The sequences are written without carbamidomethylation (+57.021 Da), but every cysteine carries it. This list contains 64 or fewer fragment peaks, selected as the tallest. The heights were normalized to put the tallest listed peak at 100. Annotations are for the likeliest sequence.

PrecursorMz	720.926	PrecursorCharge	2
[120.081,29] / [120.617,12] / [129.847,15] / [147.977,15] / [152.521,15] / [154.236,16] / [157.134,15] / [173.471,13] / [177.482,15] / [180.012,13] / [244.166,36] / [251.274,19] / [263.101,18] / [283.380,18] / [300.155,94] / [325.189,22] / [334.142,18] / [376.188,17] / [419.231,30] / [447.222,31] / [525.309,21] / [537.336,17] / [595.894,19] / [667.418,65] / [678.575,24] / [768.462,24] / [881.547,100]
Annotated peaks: 244.166 y2, 667.418 y7, 768.462 y8, 881.547 y9, 300.155 b3, 447.222 b4, 157.134 a2, 419.231 a4, 263.101 internal DF, 325.189 internal PGAV, 334.142 internal ADF, 376.188 internal DFI, 120.081 imm(F)
Top candidate: IADFILTPGAVVPK (90%)
Mods: none | Formula: C69H113N15O18 | Share of listed intensity explained: 69% | Cleavages seen: 6 of 13 | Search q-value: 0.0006 | From protein: Carboxylic ester hydrolase (LOC113497344, A0A7E5VX24) | Residues: 356-369 | Termini: one end was not made by the enzyme | Order not fixed by the main ion series: I1-D3, P8-V12, P13-K14

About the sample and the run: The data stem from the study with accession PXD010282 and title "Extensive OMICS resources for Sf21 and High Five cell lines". The study covers Spodoptera frugiperda and Trichoplusia ni. Experimental condition: strain: High Five; material: cells; extract: tryptic peptides, high pH reversed-phase prefractionated; method: MaxQuant Andromeda peak list, HCD FTMS. Protein digestion was performed with trypsin. Fragment peaks have been charge-reduced to 1+ wherever their charge could be determined.